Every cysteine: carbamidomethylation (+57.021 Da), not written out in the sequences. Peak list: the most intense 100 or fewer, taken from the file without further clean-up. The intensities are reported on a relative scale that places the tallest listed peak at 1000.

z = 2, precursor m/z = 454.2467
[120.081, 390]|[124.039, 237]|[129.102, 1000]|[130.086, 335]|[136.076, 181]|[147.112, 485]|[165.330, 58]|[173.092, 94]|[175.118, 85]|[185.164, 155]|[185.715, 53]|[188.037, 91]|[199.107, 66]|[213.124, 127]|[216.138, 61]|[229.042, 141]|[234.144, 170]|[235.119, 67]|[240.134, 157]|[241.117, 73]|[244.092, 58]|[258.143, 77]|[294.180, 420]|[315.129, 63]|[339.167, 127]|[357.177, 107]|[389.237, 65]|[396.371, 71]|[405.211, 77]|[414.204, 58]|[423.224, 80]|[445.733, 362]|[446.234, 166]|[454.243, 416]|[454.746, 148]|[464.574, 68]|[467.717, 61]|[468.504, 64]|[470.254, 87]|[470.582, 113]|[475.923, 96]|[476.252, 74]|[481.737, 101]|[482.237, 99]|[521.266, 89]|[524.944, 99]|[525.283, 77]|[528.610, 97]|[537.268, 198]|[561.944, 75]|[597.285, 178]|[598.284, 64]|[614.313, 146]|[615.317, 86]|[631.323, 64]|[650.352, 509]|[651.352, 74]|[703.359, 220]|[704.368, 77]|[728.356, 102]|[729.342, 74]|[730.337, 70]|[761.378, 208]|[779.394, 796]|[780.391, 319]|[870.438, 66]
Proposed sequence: KELNEFK
Estimated probability: 0.99
Modified residues: none
Molecular formula: C41H66N10O13
Calculated monoisotopic mass: 906.4811 Da
Share of listed intensity explained: 65%
Cleavages seen: 6 of 6
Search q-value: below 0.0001
Stretches of unproven order: none
Peak annotations: 129.102 is y1-H2O; 779.394 is y6; 650.352 is y5; 147.112 is y1; 294.180 is y2; 454.243 is precursor^2; 120.081 is immonium F; 445.733 is precursor-NH3^2; 130.086 is y1-NH3; 780.391 is y6+i; 761.378 is b6; 537.268 is y4; 597.285 is b5-NH3; 446.234 is precursor-NH3^2+i; 240.134 is b2-H2O; 454.746 is precursor^2+i; 614.313 is b5; 339.167 is internal ELN-H2O; 357.177 is internal ELN; 615.317 is b5+i; 423.224 is y3; 258.143 is b2; 405.211 is y3-H2O; 651.352 is y5+i; 241.117 is b2-NH3; 598.284 is b5-NH3+i; 244.092 is internal NE

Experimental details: Sample: Homo sapiens. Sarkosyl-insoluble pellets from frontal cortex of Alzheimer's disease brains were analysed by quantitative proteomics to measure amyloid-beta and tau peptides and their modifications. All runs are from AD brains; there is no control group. Experimental condition: material: frontal cortex; clinical group: Alzheimer's disease. Proteolytic enzyme: trypsin. How were the spectra acquired? On Orbitrap Eclipse, using HCD.